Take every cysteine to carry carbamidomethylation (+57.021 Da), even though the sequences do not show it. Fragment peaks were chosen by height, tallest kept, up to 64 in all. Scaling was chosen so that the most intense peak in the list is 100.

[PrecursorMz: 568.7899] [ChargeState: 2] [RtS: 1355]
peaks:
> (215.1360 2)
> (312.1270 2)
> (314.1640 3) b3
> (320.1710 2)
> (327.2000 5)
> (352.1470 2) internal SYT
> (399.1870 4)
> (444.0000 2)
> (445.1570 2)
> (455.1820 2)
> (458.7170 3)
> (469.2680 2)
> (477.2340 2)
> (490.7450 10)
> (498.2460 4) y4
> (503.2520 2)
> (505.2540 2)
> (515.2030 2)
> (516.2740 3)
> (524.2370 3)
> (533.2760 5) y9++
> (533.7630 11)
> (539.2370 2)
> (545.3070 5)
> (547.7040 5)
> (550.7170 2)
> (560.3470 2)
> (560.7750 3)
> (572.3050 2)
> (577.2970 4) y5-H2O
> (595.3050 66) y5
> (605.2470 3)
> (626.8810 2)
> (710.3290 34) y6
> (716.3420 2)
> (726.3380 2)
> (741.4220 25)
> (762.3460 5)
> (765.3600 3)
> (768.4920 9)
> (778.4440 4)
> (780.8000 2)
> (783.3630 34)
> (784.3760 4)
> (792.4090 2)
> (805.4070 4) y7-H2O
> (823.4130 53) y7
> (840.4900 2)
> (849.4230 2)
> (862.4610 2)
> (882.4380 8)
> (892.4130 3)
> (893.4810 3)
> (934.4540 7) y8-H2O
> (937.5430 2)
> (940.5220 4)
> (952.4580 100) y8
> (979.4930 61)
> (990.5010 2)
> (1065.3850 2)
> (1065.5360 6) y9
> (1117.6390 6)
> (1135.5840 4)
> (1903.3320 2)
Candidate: ALELDPSYTK
Estimated probability: 0.99
Close rivals: none found
Chemical formula: C51H81N11O18
Mass error: -9.5 ppm
Bond coverage: 6 of 9
Taxon: Periconia digitata
Observed mass: 1135.565 Da
Residues the ladder does not order: S7-K10

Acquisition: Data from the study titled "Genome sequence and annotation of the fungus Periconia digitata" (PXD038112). Source organism: Periconia digitata. Experimental condition: strain: Y3 (CNCM I-4278); material: mycelium. The protease used was trypsin. The instrument was timsTOF Pro.